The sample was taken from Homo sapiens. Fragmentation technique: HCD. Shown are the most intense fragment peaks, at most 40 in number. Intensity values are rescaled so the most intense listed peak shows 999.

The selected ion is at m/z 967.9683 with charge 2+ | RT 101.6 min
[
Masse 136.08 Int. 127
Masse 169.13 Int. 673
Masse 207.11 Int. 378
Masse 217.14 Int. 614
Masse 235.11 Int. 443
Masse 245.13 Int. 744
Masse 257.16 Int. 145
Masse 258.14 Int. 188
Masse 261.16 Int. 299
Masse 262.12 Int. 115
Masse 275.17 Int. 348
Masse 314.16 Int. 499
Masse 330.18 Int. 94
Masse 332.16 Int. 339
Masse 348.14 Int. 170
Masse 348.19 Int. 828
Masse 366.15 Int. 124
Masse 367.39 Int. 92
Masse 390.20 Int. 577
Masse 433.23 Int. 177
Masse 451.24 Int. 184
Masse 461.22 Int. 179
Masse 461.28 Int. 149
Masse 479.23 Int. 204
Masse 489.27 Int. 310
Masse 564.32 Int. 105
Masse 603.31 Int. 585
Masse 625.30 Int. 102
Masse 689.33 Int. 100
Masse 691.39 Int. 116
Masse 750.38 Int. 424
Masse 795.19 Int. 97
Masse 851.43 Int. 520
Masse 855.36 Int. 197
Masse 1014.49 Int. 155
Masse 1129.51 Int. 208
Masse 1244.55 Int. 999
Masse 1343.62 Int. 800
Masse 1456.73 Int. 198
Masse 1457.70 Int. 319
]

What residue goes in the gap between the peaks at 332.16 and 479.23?
A residue mass of 147.07, that of phenylalanine (F), matches the observed gap of 147.07.

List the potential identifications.
LMSFLVDDYTFNVDQK [secure]

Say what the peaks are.
imm. Y 136.08
internal-SF-28 207.11
a2 217.14
internal-SF 235.11
b2 245.13
y2-18 257.16
y2-17 258.14
internal-FL 261.16
internal-FN 262.12
y2 275.17
b3-18 314.16
internal-SFL-18 330.18
b3 332.16
internal-MSF-18 348.14
internal-SFL 348.19
internal-MSF 366.15
y3 390.20
a4 451.24
b4-18 461.22
b4 479.23
y4 489.27
y5 603.31
b6 691.39
y6 750.38
y7 851.43
y8 1014.49
y9 1129.51
y10 1244.55
y11 1343.62